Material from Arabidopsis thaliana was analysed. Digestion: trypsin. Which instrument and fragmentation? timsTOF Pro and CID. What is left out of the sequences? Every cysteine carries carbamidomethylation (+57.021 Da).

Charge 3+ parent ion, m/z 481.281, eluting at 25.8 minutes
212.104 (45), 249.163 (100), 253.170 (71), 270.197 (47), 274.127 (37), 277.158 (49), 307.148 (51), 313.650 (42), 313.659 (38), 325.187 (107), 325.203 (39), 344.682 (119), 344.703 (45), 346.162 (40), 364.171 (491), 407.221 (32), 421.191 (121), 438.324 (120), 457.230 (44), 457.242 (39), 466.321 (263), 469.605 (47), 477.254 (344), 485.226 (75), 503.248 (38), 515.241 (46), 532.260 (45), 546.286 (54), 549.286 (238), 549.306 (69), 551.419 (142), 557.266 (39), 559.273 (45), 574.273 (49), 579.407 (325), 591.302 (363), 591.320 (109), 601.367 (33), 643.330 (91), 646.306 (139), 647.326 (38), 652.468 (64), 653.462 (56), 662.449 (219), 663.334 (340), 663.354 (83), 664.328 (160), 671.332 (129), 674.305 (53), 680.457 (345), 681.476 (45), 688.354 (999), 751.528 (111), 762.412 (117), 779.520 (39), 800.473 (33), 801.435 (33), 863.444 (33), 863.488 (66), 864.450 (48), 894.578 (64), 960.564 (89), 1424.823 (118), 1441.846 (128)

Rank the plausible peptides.
1. IRPVLTVNKMDR, 99%

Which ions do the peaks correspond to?
mz,ion
421.19,y3
549.29,y4
663.33,y5
762.41,y6
863.44,y7
270.20,b2
466.32,b4
579.41,b5
680.46,b6
779.52,b7
532.26,y4-NH3
646.31,y5-NH3
253.17,b2-NH3
662.45,b6-H2O
438.32,a4
751.53,a7
1441.85,precursor

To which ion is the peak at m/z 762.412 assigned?
The ion at m/z 762.412 is y6, corresponding to the last 6 residues (VNKMDR), charge 1+.

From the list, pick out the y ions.
y3, y4, y5, y6 and y7.

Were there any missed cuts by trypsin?
The count is 1, after K9.

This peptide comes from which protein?
Elongation factor 2 (LOS1, Q9ASR1), residues 151 to 162 (not unique: other genes encoding it, 5).